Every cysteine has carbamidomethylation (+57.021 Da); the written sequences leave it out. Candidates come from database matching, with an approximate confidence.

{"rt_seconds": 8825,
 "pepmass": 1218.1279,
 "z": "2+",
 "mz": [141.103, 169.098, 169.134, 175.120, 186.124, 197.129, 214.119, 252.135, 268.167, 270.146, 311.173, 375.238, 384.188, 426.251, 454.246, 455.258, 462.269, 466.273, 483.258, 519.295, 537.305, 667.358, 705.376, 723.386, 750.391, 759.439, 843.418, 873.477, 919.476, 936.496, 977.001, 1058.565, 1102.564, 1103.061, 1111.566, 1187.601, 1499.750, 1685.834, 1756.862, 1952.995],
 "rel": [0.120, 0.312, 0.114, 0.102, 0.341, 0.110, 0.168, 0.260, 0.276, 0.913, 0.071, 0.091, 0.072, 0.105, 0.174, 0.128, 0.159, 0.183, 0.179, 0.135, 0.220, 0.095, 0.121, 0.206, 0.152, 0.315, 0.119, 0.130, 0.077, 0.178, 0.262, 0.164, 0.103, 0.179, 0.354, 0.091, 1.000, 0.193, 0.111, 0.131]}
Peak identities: y1 at 175.120; y3 at 375.238; y4 at 462.269; y7 at 759.439; y8 at 873.477; y10 at 1058.565; y11 at 1187.601; y14 at 1499.750; y15 at 1685.834; y15++ at 843.418; y16 at 1756.862; y18 at 1952.995; y18++ at 977.001; y21++ at 1111.566; b2 at 214.119; b3 at 311.173; b5 at 483.258; b9 at 936.496; y21-NH3++ at 1103.061; b9-NH3 at 919.476; b11-H2O at 1102.564; a2 at 186.124; internal PA-CO at 141.103; internal PA at 169.098; internal VP-CO at 169.134; internal VP at 197.129; internal PAT-H2O at 252.135; internal VPA at 268.167; internal PAT at 270.146; internal PVAW at 454.246; internal PATPVA at 537.305
Proposed peptide: NVPATPVAWPSQEGQNPSLSSIR
Reliability: 0.99
Not ruled out: none
Precursor mass error: +7.0 ppm
Backbone bonds with an ion: 13 of 22
Protein: Carbamoyl-phosphate synthase [ammonia], mitochondrial (CPS1, P31327)
Position in protein: 1402-1424
Taxon: Homo sapiens
Measured neutral mass: 2434.241 Da
Order taken from the database: N1-V2, A4-T5, P6-V7, P10-Q12, G14-Q15, P17-L19, S21-I22

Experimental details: Source species: Homo sapiens. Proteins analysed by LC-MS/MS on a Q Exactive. The sample: method: Q Exactive, LC-MS/MS. The method of fragmentation was HCD.